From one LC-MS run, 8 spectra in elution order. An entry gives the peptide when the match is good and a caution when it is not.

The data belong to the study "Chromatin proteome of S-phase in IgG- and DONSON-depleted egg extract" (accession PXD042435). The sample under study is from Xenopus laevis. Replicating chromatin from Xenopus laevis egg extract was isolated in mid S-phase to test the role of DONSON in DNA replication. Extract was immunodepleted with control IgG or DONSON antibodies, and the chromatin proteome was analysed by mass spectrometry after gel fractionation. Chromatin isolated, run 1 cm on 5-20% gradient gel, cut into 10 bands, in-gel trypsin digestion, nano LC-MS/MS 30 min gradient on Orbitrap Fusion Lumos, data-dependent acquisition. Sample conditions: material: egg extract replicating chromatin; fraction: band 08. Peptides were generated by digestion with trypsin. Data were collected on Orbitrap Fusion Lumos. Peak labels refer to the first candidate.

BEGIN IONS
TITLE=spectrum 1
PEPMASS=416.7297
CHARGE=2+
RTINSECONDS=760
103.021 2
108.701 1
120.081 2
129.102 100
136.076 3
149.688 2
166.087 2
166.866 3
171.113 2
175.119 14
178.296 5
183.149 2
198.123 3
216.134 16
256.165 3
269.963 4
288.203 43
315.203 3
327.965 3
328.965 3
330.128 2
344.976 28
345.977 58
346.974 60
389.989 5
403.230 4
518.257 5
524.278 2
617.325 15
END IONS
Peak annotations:
m/z 175.12: y1 +R
m/z 288.20: y2 +L
m/z 403.23: y3 +D
m/z 518.26: y4 +D
m/z 617.33: y5 +V
m/z 216.13: b2 +SK
m/z 315.20: b3 +V
m/z 198.12: b2-H2O
m/z 330.13: internal VDD
Top hit: SKVDDLR
Assignment confidence: 0.85
Could also be: another sequence or form 0.15
Calculated mass: 831.4450 Da
Matched intensity: 27%
Observed mass: 831.445 Da

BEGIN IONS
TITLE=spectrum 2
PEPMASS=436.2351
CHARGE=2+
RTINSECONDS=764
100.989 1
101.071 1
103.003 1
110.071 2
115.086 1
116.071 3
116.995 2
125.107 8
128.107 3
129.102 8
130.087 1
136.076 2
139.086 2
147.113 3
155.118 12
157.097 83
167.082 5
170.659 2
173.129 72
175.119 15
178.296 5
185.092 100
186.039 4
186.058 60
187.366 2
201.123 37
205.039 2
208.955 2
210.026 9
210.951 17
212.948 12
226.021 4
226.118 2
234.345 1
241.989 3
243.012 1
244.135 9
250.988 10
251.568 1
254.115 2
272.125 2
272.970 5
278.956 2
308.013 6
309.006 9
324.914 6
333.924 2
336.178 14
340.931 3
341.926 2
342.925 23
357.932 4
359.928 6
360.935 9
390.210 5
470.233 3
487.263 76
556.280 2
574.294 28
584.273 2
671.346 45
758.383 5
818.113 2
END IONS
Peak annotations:
m/z 175.12: y1 +R
m/z 390.21: y3 +SQ
m/z 487.26: y4 +P
m/z 244.14: y4(2+)
m/z 574.29: y5 +S
m/z 671.35: y6 +P
m/z 336.18: y6(2+)
m/z 758.38: y7 +S
m/z 201.12: b2 +LS
m/z 470.23: y4-NH3
m/z 556.28: y5-H2O
m/z 173.13: a2
m/z 157.10: internal SP-CO
m/z 167.08: internal SP-H2O
m/z 185.09: internal SP
m/z 254.12: internal SPS-H2O
m/z 272.13: internal SPS
m/z 101.07: Q immonium
Top hit: LSPSPSQR
Assignment confidence: 0.95
Calculated mass: 870.4559 Da
Matched intensity: 65%
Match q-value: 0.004
Observed mass: 870.456 Da

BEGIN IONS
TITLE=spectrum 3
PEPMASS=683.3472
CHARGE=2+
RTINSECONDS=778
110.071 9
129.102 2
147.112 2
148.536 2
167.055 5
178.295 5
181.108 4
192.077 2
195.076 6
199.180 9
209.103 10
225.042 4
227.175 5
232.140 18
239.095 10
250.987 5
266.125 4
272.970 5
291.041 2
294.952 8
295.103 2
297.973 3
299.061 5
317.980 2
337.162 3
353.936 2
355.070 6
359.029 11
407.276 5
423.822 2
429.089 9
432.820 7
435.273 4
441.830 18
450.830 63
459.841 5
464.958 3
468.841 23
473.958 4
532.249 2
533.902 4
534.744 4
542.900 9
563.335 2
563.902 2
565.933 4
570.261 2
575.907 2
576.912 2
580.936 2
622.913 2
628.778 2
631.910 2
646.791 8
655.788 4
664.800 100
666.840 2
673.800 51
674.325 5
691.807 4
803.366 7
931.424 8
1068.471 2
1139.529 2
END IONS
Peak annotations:
m/z 232.14: y2 +GR
m/z 532.25: y5 +ANN[+0.9840]
m/z 674.33: y7 +AA
m/z 803.37: y8 +E
m/z 931.42: y9 +Q
m/z 1068.47: y10 +H
m/z 534.74: y10(2+)
m/z 1139.53: y11 +A
m/z 570.26: y11(2+)
m/z 227.18: b2 +LI
m/z 435.27: b4 +AH
m/z 563.34: b5 +Q
m/z 199.18: a2
m/z 407.28: a4
m/z 110.07: H immonium
Top hit: LIAHQEAAANN[+0.9840]GR
Assignment confidence: 0.75
Could also be: another sequence or form 0.25
Observed mass: 1364.680 Da

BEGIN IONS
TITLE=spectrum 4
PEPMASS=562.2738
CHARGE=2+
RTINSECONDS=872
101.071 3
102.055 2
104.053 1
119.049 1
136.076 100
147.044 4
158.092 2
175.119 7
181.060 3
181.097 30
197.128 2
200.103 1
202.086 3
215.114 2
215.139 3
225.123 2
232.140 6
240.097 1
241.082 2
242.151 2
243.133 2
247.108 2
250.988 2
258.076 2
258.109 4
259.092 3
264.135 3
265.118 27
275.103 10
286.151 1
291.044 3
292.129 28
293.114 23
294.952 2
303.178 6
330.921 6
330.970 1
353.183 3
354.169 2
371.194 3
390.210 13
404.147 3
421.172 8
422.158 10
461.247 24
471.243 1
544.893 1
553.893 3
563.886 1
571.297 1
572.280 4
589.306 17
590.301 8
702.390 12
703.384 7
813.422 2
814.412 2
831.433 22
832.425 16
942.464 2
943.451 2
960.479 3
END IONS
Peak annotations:
m/z 175.12: y1 +R
m/z 232.14: y2 +G
m/z 303.18: y3 +A
m/z 390.21: y4 +S
m/z 461.25: y5 +A
m/z 589.31: y6 +Q
m/z 702.39: y7 +L
m/z 831.43: y8 +E
m/z 960.48: y9 +Q[+0.9840]
m/z 293.11: b2 +YQ[+0.9840]
m/z 422.16: b3 +E
m/z 158.09: y1-NH3
m/z 215.11: y2-NH3
m/z 286.15: y3-NH3
m/z 571.30: y6-H2O
m/z 572.28: y6-NH3
m/z 813.42: y8-H2O
m/z 814.41: y8-NH3
m/z 942.46: y9-H2O
m/z 943.45: y9-NH3
m/z 275.10: b2-H2O
m/z 404.15: b3-H2O
m/z 265.12: a2
m/z 200.10: internal QA
m/z 215.14: internal EL-CO
m/z 225.12: internal EL-H2O
m/z 241.08: internal Q[+0.9840]E-H2O
m/z 242.15: internal LQ
m/z 243.13: internal EL
m/z 259.09: internal Q[+0.9840]E
m/z 353.18: internal ELQ-H2O
m/z 371.19: internal ELQ
m/z 101.07: Q immonium
m/z 102.06: E immonium
m/z 136.08: Y immonium
Top hit: YQ[+0.9840]ELQASAGR
Assignment confidence: 0.98
Calculated mass: 1122.5306 Da
Matched intensity: 69%
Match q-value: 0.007
Source protein: Keratin, type II cytoskeletal 8 (krt8.L, A0A974DRN8)
Protein positions: 294-303
Observed mass: 1122.533 Da

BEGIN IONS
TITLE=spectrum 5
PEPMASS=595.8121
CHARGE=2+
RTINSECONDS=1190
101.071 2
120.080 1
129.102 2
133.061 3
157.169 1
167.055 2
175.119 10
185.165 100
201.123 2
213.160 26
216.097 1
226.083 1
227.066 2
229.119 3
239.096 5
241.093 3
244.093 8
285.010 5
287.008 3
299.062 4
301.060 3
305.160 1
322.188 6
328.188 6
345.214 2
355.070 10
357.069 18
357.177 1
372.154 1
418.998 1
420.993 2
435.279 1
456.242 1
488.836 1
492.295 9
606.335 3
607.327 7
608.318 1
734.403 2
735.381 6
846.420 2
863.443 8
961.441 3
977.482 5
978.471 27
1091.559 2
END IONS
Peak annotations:
m/z 175.12: y1 +R
m/z 322.19: y2 +F
m/z 435.28: y3 +L
m/z 492.30: y4 +G
m/z 607.33: y5 +N[+0.9840]
m/z 735.38: y6 +Q
m/z 863.44: y7 +Q
m/z 978.47: y8 +D
m/z 1091.56: y9 +I
m/z 213.16: b2 +VI
m/z 328.19: b3 +D
m/z 456.24: b4 +Q
m/z 305.16: y2-NH3
m/z 846.42: y7-NH3
m/z 961.44: y8-NH3
m/z 185.17: a2
m/z 201.12: internal ID-CO
m/z 216.10: internal DQ-CO
m/z 229.12: internal ID
m/z 244.09: internal DQ
m/z 357.18: internal IDQ
m/z 372.15: internal DQQ
m/z 101.07: Q immonium
m/z 120.08: F immonium
Top hit: VIDQQN[+0.9840]GLFR
Assignment confidence: 0.95
Calculated mass: 1189.6091 Da
Matched intensity: 74%
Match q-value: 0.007
Observed mass: 1189.610 Da

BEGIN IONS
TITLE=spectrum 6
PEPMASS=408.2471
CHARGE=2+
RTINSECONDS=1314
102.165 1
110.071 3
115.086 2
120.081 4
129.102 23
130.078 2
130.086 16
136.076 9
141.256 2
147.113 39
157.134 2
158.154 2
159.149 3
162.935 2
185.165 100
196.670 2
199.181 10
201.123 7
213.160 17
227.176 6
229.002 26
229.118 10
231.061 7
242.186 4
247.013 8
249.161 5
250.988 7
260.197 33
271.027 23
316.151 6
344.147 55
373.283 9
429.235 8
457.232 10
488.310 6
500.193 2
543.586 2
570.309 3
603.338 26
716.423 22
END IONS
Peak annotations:
m/z 147.11: y1 +K
m/z 260.20: y2 +L
m/z 373.28: y3 +L
m/z 488.31: y4 +D
m/z 603.34: y5 +D
m/z 716.42: y6 +L
m/z 213.16: b2 +VL
m/z 129.10: y1-H2O
m/z 130.09: y1-NH3
m/z 242.19: y2-H2O
m/z 185.17: a2
m/z 199.18: internal LL-CO
m/z 201.12: internal LD-CO
m/z 227.18: internal LL
m/z 229.12: internal LD
m/z 231.06: internal DD
m/z 344.15: internal LDD
m/z 457.23: internal LDDL
Top hit: VLDDLLK
Assignment confidence: 0.99
Calculated mass: 814.4800 Da
Matched intensity: 76%
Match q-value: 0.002
Observed mass: 814.480 Da

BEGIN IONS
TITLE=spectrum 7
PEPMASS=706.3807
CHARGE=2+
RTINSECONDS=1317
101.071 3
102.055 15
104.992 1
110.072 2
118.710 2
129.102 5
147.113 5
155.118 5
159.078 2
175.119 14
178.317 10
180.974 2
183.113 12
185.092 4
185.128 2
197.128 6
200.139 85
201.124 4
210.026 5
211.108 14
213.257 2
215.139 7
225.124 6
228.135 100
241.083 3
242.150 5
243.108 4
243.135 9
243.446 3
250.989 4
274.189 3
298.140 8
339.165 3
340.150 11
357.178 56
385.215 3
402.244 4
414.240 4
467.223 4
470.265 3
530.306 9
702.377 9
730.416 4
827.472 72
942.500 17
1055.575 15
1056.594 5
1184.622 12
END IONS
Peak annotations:
m/z 175.12: y1 +R
m/z 274.19: y2 +V
m/z 402.24: y3 +Q
m/z 530.31: y4 +Q
m/z 730.42: y6 +SI
m/z 827.47: y7 +P
m/z 414.24: y7(2+)
m/z 942.50: y8 +D
m/z 1055.58: y9 +I
m/z 1184.62: y10 +E
m/z 228.14: b2 +NL
m/z 357.18: b3 +E
m/z 470.27: b4 +I
m/z 385.22: y3-NH3
m/z 211.11: b2-NH3
m/z 339.17: b3-H2O
m/z 340.15: b3-NH3
m/z 200.14: a2
m/z 183.11: internal SI-H2O
m/z 185.09: internal PS
m/z 201.12: internal SI
m/z 215.14: internal LE-CO
m/z 225.12: internal LE-H2O
m/z 242.15: internal IQ
m/z 243.14: internal LE
m/z 101.07: Q immonium
m/z 102.06: E immonium
Top hit: NLEIDPSIQQVR
Assignment confidence: 0.99
Calculated mass: 1410.7467 Da
Matched intensity: 85%
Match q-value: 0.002
Observed mass: 1410.747 Da

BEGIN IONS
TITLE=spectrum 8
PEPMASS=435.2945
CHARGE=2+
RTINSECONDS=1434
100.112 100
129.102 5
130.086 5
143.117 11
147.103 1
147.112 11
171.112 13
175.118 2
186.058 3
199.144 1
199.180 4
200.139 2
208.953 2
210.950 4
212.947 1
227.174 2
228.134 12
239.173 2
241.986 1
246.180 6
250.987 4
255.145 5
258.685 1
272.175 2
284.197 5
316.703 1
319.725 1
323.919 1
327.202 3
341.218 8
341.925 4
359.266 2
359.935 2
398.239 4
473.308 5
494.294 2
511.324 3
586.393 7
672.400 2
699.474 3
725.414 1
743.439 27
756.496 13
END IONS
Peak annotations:
m/z 147.11: y1 +K
m/z 246.18: y2 +V
m/z 359.27: y3 +L
m/z 473.31: y4 +N
m/z 586.39: y5 +I
m/z 699.47: y6 +L
m/z 756.50: y7 +G
m/z 171.11: b2 +LG
m/z 284.20: b3 +L
m/z 511.32: b5 +IN
m/z 129.10: y1-H2O
m/z 130.09: y1-NH3
m/z 494.29: b5-NH3
m/z 143.12: a2
m/z 327.20: internal NLV
m/z 341.22: internal LIN
m/z 398.24: internal GLIN
Top hit: LGLINLVK
Assignment confidence: 0.99
Calculated mass: 868.5746 Da
Matched intensity: 36%
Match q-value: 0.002
Observed mass: 868.574 Da